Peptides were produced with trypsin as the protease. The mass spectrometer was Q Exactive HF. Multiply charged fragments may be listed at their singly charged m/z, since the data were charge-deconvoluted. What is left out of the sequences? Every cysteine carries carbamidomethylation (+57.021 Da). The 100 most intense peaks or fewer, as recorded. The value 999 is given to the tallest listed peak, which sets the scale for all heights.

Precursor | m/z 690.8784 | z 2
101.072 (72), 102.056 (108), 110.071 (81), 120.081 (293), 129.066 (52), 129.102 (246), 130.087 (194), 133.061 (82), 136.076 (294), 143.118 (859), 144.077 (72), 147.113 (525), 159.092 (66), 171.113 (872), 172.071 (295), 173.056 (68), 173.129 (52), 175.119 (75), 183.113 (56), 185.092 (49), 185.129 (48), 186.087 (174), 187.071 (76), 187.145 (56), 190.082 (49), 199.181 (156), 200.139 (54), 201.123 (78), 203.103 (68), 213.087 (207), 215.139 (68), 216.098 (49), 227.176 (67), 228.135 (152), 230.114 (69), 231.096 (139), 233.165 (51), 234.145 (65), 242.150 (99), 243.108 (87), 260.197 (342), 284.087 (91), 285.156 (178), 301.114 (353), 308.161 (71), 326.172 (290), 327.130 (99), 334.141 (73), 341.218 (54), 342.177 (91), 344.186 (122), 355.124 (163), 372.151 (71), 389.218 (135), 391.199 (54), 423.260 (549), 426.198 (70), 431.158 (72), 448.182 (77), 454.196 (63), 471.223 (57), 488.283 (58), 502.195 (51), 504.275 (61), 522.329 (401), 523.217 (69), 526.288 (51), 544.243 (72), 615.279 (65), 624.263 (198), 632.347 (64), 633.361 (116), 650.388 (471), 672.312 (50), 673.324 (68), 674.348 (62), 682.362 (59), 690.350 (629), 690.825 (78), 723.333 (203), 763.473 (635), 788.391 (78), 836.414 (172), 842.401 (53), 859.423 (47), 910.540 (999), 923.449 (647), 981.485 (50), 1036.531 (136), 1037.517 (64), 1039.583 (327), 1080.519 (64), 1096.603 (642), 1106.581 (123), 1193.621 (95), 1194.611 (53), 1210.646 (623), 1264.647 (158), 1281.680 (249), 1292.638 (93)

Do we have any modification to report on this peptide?
No, nothing to report.

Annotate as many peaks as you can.
immonium Q 101.072
immonium E 102.056
immonium F 120.081
y1-H2O 129.102
y1-NH3 130.087
immonium Y 136.076
a2 143.118
internal NG-CO 144.077
y1 147.113
b2 171.113
internal NG 172.071
internal AN 186.087
internal GE 187.071
internal QV-CO 200.139
internal QV 228.135
internal LQ 242.150
internal ANG 243.108
y2 260.197
b3 285.156
internal NGE 301.114
internal GEF 334.141
internal LQV 341.218
b4 342.177
internal ANGE 372.151
internal FLQ 389.218
internal QVY 391.199
y3 423.260
internal NGEF 448.182
b5-NH3 454.196
b5 471.223
internal FLQV 488.283
y4 522.329
y11-H2O++ 632.347
y5-NH3 633.361
y5 650.388
precursor-NH3++ 682.362
y6 763.473
b8-NH3 842.401
b8 859.423
y7 910.540
y8 1039.583
y9 1096.603
y10-NH3 1193.621
y10 1210.646
y11-NH3 1264.647
y11 1281.680

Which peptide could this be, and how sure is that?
{"VANGEFLQVYLK": "99%"}

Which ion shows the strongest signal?
The peak at m/z 910.540 is assigned to y7, which represents the last 7 residues (FLQVYLK), charge 1+.

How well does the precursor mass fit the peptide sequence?
m/z (calc) = 690.8797; error = -1.9 ppm.